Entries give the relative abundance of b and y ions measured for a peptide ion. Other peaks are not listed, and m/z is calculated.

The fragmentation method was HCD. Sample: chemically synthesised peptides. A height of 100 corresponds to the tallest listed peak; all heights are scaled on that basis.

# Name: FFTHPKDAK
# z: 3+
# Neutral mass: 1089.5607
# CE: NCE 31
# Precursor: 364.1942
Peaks
147.113 [45] (y1)
167.092 [14] (y3^2+)
218.150 [74] (y2)
279.666 [6] (y5^2+)
295.144 [2] (b2)
333.177 [26] (y3)
348.195 [18] (y6^2+)
398.719 [2] (y7^2+)
461.272 [17] (y4)
472.253 [6] (y8^2+)
558.325 [100] (y5)
695.383 [11] (y6)
796.431 [2] (y7)

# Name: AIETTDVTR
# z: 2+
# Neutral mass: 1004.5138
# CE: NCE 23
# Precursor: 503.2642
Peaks
175.119 [2] (y1)
185.128 [41] (b2)
276.167 [8] (y2)
296.158 [2] (y5^2+)
314.171 [10] (b3)
346.682 [1] (y6^2+)
375.235 [4] (y3)
411.204 [8] (y7^2+)
415.219 [4] (b4)
467.746 [5] (y8^2+)
490.262 [10] (y4)
516.266 [1] (b5)
591.310 [16] (y5)
631.293 [1] (b6)
692.357 [40] (y6)
730.362 [1] (b7)
821.400 [100] (y7)
831.409 [1] (b8)
934.484 [1] (y8)

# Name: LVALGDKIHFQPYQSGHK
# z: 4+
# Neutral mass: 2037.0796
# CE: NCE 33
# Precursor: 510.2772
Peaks
147.113 [9] (y1)
213.160 [53] (b2)
214.616 [1] (y4^2+)
284.197 [14] (b3)
341.193 [6] (y3)
408.236 [2] (b11^3+)
408.704 [23] (y7^2+)
428.225 [27] (y4)
472.733 [1] (y8^2+)
474.287 [1] (b9^2+)
490.593 [1] (y12^3+)
528.935 [1] (y13^3+)
546.267 [2] (y9^2+)
547.821 [2] (b10^2+)
547.943 [12] (y14^3+)
556.284 [18] (y5)
585.637 [21] (y15^3+)
585.646 [21] (b16^3+)
609.316 [29] (y16^3+)
611.851 [12] (b11^2+)
614.797 [12] (y10^2+)
642.339 [7] (y17^3+)
660.377 [1] (b12^2+)
719.347 [12] (y6)
792.900 [6] (y13^2+)
816.400 [100] (y7)
821.410 [71] (y14^2+)
877.952 [13] (y15^2+)
877.965 [13] (b16^2+)
913.471 [4] (y16^2+)
944.458 [7] (y8)
1091.527 [12] (y9)
1222.694 [1] (b11)
1228.586 [12] (y10)

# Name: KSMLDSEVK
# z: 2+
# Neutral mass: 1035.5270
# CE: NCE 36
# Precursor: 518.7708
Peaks
147.113 [68] (y1)
216.134 [6] (b2)
246.181 [65] (y2)
375.224 [6] (y3)
460.259 [5] (b4)
462.256 [45] (y4)
575.286 [7] (b5)
577.283 [30] (y5)
690.367 [33] (y6)
791.360 [28] (b7)
821.407 [39] (y7)
890.429 [14] (b8)
908.439 [100] (y8)

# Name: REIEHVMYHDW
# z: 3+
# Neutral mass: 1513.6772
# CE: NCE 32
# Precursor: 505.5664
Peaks
205.097 [48] (y1)
320.124 [18] (y2)
333.172 [77] (b5^2+)
382.706 [43] (b6^2+)
448.226 [42] (b7^2+)
457.183 [21] (y3)
494.211 [5] (y7^2+)
528.278 [100] (b4)
529.758 [23] (b8^2+)
598.287 [11] (b9^2+)
620.246 [11] (y4)
655.801 [22] (b10^2+)
665.337 [61] (b5)
751.287 [18] (y5)
850.355 [10] (y6)
895.445 [18] (b7)
1058.509 [24] (b8)

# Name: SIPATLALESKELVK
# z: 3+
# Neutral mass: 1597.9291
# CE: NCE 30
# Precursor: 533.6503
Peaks
147.113 [29] (y1)
201.123 [32] (b2)
246.181 [7] (y2)
352.221 [9] (y6^2+)
473.284 [3] (y8^2+)
488.308 [5] (y4)
508.803 [6] (y9^2+)
615.869 [34] (y11^2+)
651.387 [28] (y12^2+)
699.914 [100] (y13^2+)
703.435 [16] (y6)
832.477 [18] (y7)
945.562 [18] (y8)
1016.599 [19] (y9)
1129.683 [6] (y10)
1230.730 [6] (y11)

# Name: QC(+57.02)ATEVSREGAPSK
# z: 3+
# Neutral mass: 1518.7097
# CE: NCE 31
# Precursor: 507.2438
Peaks
147.113 [16] (y1)
234.145 [7] (y2)
289.096 [5] (b2)
331.198 [22] (y3)
360.134 [2] (b3)
372.704 [2] (y7^2+)
402.235 [2] (y4)
416.220 [20] (y8^2+)
459.256 [6] (y5)
465.754 [39] (y9^2+)
530.275 [45] (y10^2+)
580.799 [80] (y11^2+)
588.299 [3] (y6)
616.318 [100] (y12^2+)
687.309 [9] (b13^2+)
696.333 [17] (y13^2+)
831.432 [8] (y8)
930.500 [2] (y9)
1059.543 [3] (y10)
1061.468 [2] (b9)

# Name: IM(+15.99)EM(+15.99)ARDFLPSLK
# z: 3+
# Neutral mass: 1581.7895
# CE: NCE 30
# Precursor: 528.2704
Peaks
147.113 [16] (y1)
222.644 [1] (y4^2+)
260.197 [7] (y2)
261.127 [9] (b2)
347.229 [2] (y3)
390.169 [2] (b3)
444.282 [25] (y4)
488.285 [2] (y8^2+)
513.723 [7] (b8^2+)
523.803 [5] (y9^2+)
557.366 [2] (y5)
570.265 [3] (b9^2+)
597.321 [11] (y10^2+)
661.842 [80] (y11^2+)
704.434 [2] (y6)
735.360 [100] (y12^2+)
819.461 [2] (y7)
1026.438 [13] (b8)
1139.522 [6] (b9)
1323.607 [2] (b11)

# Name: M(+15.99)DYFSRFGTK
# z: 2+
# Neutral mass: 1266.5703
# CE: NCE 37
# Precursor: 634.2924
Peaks
147.113 [23] (y1)
248.160 [10] (y2)
263.070 [55] (b2)
305.182 [11] (y3)
421.730 [6] (y7^2+)
426.133 [27] (b3)
452.250 [15] (y4)
503.261 [19] (y8^2+)
560.775 [8] (y9^2+)
608.352 [11] (y5)
695.383 [70] (y6)
816.334 [3] (b6)
842.452 [100] (y7)
1005.515 [56] (y8)
1020.424 [2] (b8)
1120.542 [24] (y9)

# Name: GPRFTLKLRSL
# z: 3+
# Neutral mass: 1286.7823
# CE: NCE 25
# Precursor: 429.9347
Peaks
132.102 [9] (y1)
219.134 [2] (y2)
244.663 [3] (y4^2+)
280.153 [7] (b5^2+)
308.711 [25] (y5^2+)
311.183 [2] (b3)
336.695 [3] (b6^2+)
365.253 [9] (y6^2+)
375.235 [15] (y3)
400.742 [8] (b7^2+)
457.285 [5] (b8^2+)
458.251 [3] (b4)
488.319 [100] (y4)
535.335 [2] (b9^2+)
559.299 [30] (b5)
567.361 [1] (y9^2+)
578.851 [3] (b10^2+)
616.414 [61] (y5)
672.383 [61] (b6)
729.498 [6] (y6)
800.478 [3] (b7)

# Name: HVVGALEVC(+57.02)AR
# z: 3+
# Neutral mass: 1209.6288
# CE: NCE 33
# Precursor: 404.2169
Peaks
175.119 [50] (y1)
203.597 [3] (y3^2+)
237.135 [50] (b2)
246.156 [25] (y2)
253.131 [4] (y4^2+)
336.203 [13] (b3)
393.224 [25] (b4)
406.187 [99] (y3)
464.262 [96] (b5)
505.255 [100] (y4)
577.346 [27] (b6)
634.298 [76] (y5)
706.388 [15] (b7)

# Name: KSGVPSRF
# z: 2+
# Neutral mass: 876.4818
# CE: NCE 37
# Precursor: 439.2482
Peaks
166.086 [2] (y1)
216.134 [4] (b2)
253.640 [3] (y4^2+)
273.156 [2] (b3)
322.187 [2] (y2)
356.709 [2] (b7^2+)
372.224 [2] (b4)
409.219 [2] (y3)
506.272 [59] (y4)
556.309 [1] (b6)
605.341 [4] (y5)
662.362 [40] (y6)
749.394 [100] (y7)

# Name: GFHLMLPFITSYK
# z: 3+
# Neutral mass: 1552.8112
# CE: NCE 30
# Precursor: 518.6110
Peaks
147.113 [15] (y1)
310.176 [21] (y2)
397.208 [26] (y3)
398.712 [46] (b7^2+)
428.234 [100] (y7^2+)
455.240 [42] (b4)
498.256 [100] (y4)
586.281 [70] (b5)
611.340 [85] (y5)
699.365 [79] (b6)
758.408 [80] (y6)
855.461 [58] (y7)
943.486 [24] (b8)